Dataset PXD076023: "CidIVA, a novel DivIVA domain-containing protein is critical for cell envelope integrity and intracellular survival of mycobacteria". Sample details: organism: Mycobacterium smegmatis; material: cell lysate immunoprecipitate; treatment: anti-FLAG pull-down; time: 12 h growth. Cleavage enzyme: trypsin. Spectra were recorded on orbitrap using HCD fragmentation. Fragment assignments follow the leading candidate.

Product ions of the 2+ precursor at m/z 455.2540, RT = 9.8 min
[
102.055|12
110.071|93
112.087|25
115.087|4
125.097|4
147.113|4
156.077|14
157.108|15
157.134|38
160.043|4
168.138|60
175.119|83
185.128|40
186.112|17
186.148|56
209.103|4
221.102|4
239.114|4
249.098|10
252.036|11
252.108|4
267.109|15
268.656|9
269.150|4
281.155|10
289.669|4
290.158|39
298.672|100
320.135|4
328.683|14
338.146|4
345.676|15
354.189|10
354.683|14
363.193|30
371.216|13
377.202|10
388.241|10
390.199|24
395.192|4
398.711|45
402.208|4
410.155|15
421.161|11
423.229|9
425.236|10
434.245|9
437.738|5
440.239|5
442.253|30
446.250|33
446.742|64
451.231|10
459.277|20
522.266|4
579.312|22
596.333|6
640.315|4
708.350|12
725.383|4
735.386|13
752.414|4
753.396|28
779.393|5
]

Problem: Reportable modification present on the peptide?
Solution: Modifications to report: none.

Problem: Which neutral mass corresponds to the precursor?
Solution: 908.493 Da [(m/z − 1.00728) × 2].

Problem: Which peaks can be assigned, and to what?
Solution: y1 175.119, y3 388.241, y4 459.277, y5 596.333, y5^2 298.672, y6 725.383, y6^2 363.193, y7^2 398.711, b2 185.128, b4 451.231, b5 522.266, b7 735.386, y1-H2O 157.108, y3-NH3 371.216, y4-NH3 442.253, y5-NH3 579.312, y5-NH3^2 290.158, y6-NH3 708.350, y6-H2O^2 354.189, y6-NH3^2 354.683, y7-NH3 779.393, y7-NH3^2 390.199, a2 157.134, p-H2O^2 446.250, p-NH3^2 446.742, int(HA) 209.103, int(EH-CO) 239.114, int(EH-H2O) 249.098, int(EH) 267.109, int(AEH-H2O) 320.135, int(AEH) 338.146, immonium E 102.055, immonium H 110.071, immonium R-NH3 112.087

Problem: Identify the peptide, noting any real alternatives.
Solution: LAEHAGRR
Reliability: firm, 99%
Not ruled out: nothing close

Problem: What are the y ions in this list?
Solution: y1, y3, y4, y5, y6 and y7.